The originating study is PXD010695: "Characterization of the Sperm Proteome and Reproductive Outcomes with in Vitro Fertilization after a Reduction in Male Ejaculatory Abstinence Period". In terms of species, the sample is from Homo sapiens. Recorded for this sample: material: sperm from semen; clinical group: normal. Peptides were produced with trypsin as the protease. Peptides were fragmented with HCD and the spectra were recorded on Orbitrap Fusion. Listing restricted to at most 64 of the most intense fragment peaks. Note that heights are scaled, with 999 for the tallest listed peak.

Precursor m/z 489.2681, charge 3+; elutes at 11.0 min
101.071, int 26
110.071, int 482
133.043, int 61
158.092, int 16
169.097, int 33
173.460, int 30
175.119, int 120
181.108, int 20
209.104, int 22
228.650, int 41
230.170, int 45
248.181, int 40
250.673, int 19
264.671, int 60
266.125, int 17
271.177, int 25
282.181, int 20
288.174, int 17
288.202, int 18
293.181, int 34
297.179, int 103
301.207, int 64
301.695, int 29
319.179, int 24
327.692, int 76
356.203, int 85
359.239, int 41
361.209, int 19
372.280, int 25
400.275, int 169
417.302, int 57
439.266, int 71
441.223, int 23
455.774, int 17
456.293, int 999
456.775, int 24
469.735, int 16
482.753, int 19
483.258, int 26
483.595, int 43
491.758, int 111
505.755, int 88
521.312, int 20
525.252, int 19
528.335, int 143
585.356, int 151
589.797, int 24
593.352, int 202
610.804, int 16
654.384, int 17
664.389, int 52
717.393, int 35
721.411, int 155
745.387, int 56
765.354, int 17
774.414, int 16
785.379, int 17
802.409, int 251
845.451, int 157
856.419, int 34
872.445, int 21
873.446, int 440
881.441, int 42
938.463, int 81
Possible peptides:
1) (+229.16)-AVQGC(+57.02)GAHPAIR | 99%
PTMs: a TMT 6/10/11-plex tag on the N-terminus and carbamidomethylation on C5
Chemical formula: C59[13C]4H105N20[15N]O17S
Monoisotopic mass: 1464.7823 Da
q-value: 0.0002
Protein match: Neurofibromin (NF1, P21359)
Position in protein: 450-461
Neutral mass: 1464.782 Da
Order taken from the database: none
Assigned peaks: 101.071 (Imm-Q); 110.071 (Imm-H); 133.043 (Imm-C(cam)); 158.092 (y1-NH3); 169.097 (int(PA)); 175.119 (y1); 181.108 (int(AH-CO)); 209.104 (int(AH)); 228.650 (y4²⁺); 230.170 (whole tag); 266.125 (int(GAH)); 271.177 (y2-NH3); 282.181 (int(PAI)); 288.202 (y2); 297.179 (y5²⁺); 301.207 (b1); 359.239 (y3); 361.209 (y7²⁺); 372.280 (a2); 400.275 (b2); 439.266 (y4-NH3); 441.223 (y8²⁺); 456.293 (y4); 469.735 (y9²⁺); 483.595 (precursor-NH3³⁺); 505.755 (b8²⁺); 525.252 (y10-NH3²⁺); 528.335 (b3); 585.356 (b4); 589.797 (b10²⁺); 593.352 (y5); 664.389 (y6); 717.393 (a5); 721.411 (y7); 745.387 (b5); 774.414 (a6); 785.379 (b6-NH3); 802.409 (b6); 845.451 (a7); 856.419 (b7-NH3); 873.446 (b7); 881.441 (y8); 938.463 (y9)